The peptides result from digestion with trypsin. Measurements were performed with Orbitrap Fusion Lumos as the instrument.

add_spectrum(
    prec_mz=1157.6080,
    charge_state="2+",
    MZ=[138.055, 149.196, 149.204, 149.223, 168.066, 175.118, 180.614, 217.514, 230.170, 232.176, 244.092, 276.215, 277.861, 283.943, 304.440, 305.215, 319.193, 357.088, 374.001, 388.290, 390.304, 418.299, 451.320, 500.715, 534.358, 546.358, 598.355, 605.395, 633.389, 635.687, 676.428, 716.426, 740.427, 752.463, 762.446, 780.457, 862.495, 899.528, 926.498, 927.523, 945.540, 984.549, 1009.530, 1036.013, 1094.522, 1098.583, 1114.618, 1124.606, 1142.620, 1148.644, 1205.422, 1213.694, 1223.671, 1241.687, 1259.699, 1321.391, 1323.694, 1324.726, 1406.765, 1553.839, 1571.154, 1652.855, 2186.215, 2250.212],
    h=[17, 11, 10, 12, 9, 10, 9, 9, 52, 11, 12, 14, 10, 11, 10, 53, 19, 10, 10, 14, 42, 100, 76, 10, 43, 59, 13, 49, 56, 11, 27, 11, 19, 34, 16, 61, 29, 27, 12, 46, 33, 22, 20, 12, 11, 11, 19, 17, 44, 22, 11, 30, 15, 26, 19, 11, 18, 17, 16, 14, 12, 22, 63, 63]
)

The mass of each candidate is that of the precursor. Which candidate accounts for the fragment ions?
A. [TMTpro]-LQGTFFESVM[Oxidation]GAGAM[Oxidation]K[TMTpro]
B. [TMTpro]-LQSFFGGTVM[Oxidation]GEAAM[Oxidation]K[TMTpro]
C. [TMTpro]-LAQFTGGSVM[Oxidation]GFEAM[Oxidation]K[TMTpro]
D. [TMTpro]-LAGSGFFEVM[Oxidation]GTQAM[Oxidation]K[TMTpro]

B: [TMTpro]-LQSFFGGTVM[Oxidation]GEAAM[Oxidation]K[TMTpro]. Totals of matched b and y ions: 4 for A, 12 for B, 3 for C and 6 for D.

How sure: very strong, 99%
Ions assigned: cleaved tag 305.215; a1 390.304; b1 418.299; y1 451.320; y2-CH4SO 534.358; b2 546.358; y2 598.355; a3 605.395; b3 633.389; y4-CH4SO 676.428; y4 740.427; a4 752.463; b4-H2O 762.446; b4 780.457; y6-CH4SO 862.495; a5 899.528; y6 926.498; b5 927.523; b6 984.549; y7-CH4SO 1009.530; a8 1114.618; b8-H2O 1124.606; b8 1142.620; a9 1213.694; b9-H2O 1223.671; b9 1241.687; y11-CH4SO 1323.694; b10-CH4SO 1324.726; b14-CH4SO 1652.855